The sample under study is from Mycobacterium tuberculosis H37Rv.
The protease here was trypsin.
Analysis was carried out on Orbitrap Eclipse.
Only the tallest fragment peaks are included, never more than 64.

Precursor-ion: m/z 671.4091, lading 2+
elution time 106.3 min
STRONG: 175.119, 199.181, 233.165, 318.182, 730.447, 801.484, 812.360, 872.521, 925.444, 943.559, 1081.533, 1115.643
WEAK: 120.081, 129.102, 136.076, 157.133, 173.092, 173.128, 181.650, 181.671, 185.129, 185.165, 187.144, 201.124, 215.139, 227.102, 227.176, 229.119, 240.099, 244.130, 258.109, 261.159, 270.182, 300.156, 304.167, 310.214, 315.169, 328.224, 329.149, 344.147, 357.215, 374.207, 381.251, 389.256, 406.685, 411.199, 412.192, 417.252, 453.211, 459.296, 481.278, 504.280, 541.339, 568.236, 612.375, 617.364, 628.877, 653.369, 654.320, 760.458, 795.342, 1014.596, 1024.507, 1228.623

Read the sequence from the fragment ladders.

Given a precursor m/z of 671.4091 and a charge of 2+, the neutral mass equals 1340.804 Da.

y fragments, read from the C-terminus, starting with one water and one proton (19.018):
y1 175.119: +156.101 = R
y? 504.280: +329.161 = a stretch that the mass alone does not identify
y? 617.364: +113.084 = L/I
y? 730.447: +113.083 = L/I
y? 801.484: +71.037 = A
y? 872.521: +71.037 = A
y? 943.559: +71.038 = A
y? 1014.596: +71.037 = A
y? 1115.643: +101.047 = T
From: last y ion; to: whole peptide (MH+); difference: 226.17 = possibly L/I + L/I

b ions in order from the N-terminus, measured from a proton (1.007):
b2 227.176: +226.169 = possibly L/I + L/I
b3 328.224: +101.048 = T
b? 541.339: +213.115 = possibly G + R, or N + V (order not shown)
b? 612.375: +71.036 = A

These singly charged ions give only part of the sequence: [226.169]TAAAALL[329.161]R. Any L could be I.

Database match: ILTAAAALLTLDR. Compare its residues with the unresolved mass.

226.169: IL, 226.168 by calculation
329.161: TLD, 329.159 by calculation
Total: 1340.803 Da calculated, 1340.804 Da from the precursor.

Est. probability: 0.99
Peak assignments:
* 157.13 = internal AL-CO
* 173.09 = internal TA
* 175.12 = y1
* 185.13 = internal AL
* 187.14 = internal LT-CO
* 199.18 = a2
* 201.12 = internal LD-CO
* 215.14 = internal LT
* 227.18 = b2
* 229.12 = internal LD
* 244.13 = internal TAA
* 310.21 = b3-H2O
* 315.17 = internal TAAA
* 328.22 = b3
* 357.22 = y6-NH3^2
* 381.25 = b4-H2O
* 504.28 = y4
* 541.34 = b6
* 612.38 = b7
* 617.36 = y5
* 730.45 = y6
* 801.48 = y7
* 872.52 = y8
* 943.56 = y9
* 1014.60 = y10
* 1115.64 = y11
Apparently also in the isolation window: LFGVLPFDYDR [z=2] - b2 261.16, b3 318.18, b4 417.25, y3 453.21, y4 568.24, y6 812.36, y7 925.44, y8 1024.51, y9 1081.53